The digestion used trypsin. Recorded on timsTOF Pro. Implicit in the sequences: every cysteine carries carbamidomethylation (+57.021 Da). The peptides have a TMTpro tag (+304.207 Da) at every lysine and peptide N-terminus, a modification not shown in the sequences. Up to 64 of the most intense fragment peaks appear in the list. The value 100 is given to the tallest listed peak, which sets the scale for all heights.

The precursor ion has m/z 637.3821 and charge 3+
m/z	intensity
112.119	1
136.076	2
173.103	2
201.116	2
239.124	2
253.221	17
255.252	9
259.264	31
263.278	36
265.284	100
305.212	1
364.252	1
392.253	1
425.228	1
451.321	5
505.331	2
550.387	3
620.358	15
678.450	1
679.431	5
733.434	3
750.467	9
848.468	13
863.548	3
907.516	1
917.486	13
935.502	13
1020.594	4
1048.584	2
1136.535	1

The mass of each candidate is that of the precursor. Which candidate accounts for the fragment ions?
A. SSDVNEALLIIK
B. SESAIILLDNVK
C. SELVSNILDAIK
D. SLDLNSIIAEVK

D, which is SLDLNSIIAEVK.

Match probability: 99%
Fragment annotation: {"tag ion": 305.212, "a1+": 364.252, "b1+": 392.253, "y1+": 451.321, "b2+": 505.331, "y2+": 550.387, "b3+": 620.358, "y3+": 679.431, "b4+": 733.434, "y4+": 750.467, "y5+": 863.548, "b6-NH3+": 917.486}